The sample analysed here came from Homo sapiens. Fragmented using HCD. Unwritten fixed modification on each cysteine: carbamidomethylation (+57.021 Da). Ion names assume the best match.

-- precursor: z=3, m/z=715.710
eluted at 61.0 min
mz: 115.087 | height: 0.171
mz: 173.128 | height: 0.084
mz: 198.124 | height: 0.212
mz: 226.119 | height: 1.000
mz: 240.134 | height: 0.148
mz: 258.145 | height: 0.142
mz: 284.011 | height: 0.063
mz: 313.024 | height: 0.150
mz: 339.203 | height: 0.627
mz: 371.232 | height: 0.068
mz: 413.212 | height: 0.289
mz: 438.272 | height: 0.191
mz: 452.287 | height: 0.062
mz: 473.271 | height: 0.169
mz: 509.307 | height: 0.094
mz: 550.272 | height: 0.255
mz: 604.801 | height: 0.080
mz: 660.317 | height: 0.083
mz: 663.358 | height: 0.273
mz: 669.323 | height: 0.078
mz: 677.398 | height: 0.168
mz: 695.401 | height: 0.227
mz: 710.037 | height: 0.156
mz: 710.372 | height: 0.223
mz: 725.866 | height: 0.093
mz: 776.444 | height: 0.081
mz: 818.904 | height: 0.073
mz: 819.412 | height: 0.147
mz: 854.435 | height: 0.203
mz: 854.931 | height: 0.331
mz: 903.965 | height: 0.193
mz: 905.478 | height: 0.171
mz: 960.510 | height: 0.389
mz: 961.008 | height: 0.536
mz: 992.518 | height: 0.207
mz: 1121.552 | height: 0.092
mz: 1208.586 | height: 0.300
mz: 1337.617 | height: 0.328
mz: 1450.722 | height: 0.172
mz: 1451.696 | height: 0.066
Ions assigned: 198.12 a(2), 226.12 b(2), 258.15 y(2)-H2O, 339.20 b(3), 371.23 internal LVAS, 413.21 y(3), 438.27 b(4), 509.31 b(5), 550.27 y(4), 604.80 y(10)²⁺, 660.32 y(11)-H2O²⁺, 663.36 y(5), 669.32 y(11)²⁺, 677.40 b(7)-H2O, 695.40 b(7), 710.04 precursor-NH3³⁺, 710.37 precursor-NH3³⁺ 13C, 725.87 y(12)²⁺, 776.44 y(6), 818.90 y(14)²⁺, 854.44 y(15)²⁺, 854.93 y(15)²⁺ 13C, 903.97 y(16)²⁺, 905.48 y(7), 960.51 y(17)²⁺, 961.01 y(17)²⁺ 13C, 992.52 y(8), 1121.55 y(9), 1208.59 y(10), 1337.62 y(11), 1450.72 y(12)
Leading candidate: PQLVASVIESESEILHHEK (confidence 99%)
Formula: C94H153N25O32; Explained intensity: 87%; Backbone bonds with an ion: 14 of 18; Order taken from the database: P1-Q2, S6-V7, H17-K19